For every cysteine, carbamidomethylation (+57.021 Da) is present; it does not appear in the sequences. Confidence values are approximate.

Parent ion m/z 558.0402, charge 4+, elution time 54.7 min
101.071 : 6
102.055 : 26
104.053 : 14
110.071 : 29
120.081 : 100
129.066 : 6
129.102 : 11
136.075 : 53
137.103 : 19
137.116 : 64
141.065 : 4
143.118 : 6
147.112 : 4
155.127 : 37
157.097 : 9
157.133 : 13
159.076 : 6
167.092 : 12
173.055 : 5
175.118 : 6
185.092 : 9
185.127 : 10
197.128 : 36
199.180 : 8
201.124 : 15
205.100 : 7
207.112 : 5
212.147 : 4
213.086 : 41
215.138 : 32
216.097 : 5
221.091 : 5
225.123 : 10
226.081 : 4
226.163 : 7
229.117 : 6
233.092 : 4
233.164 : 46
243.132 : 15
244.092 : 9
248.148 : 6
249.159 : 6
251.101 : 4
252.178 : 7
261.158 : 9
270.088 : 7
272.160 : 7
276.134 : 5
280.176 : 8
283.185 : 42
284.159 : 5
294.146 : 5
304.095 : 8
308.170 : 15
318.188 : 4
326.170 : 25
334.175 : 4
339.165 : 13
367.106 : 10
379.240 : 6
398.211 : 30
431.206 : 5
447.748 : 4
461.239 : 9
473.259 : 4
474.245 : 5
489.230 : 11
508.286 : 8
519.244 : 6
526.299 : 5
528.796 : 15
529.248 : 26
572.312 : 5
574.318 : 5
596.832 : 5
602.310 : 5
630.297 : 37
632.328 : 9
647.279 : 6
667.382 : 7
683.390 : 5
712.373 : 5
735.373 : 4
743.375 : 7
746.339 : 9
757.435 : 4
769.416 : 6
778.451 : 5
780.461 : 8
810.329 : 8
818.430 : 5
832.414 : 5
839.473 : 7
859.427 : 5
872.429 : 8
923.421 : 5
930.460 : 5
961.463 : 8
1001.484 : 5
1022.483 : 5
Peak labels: 155.127 [y_1]; 226.163 [y_2]; 283.185 [y_3]; 398.211 [y_4]; 529.248 [y_5]; 630.297 [y_6]; 743.375 [y_7]; 872.429 [y_8]; 243.132 [b_2]; 137.116 [y_1-H2O]; 225.123 [b_2-H2O]; 339.165 [b_3-H2O]; 961.463 [b_8-H2O]; 735.373 [b_12-NH3++]; 102.055 [a_1]; 215.138 [a_2]; 244.092 [int(DGA)]; 304.095 [int(MDG)]; 379.240 [int(K(+8)LE)]; 508.286 [int(EK(+8)LE)]; 104.053 [imm M]
Sequences that fit:
- ELNEDK(+8)LEK(+8)LEELTMDGAK(+8), probability 99%
Modified residues: a heavy SILAC label on K6, a heavy SILAC label on K9 and a heavy SILAC label on K19 | Theoretical neutral mass: 2228.1308 Da | Share of listed intensity explained: 33% | Protein: Nucleolar protein 56 (NOP56, O00567) | Organism: Homo sapiens | Neutral mass: 2228.132 Da | Order not shown by the fragments: E1-L2, N3-E11

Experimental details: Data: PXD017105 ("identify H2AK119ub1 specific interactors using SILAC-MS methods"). This one is from Homo sapiens. Sample conditions: strain: HEK293T; material: nuclear extract pull-down; extract: mononucleosome pull-down, in-gel digest; bait: H2AK119ub1 mononucleosome and unmodified H2A mononucleosome mixed. The protease here was trypsin. Precursors were fragmented using HCD; instrument: Q Exactive.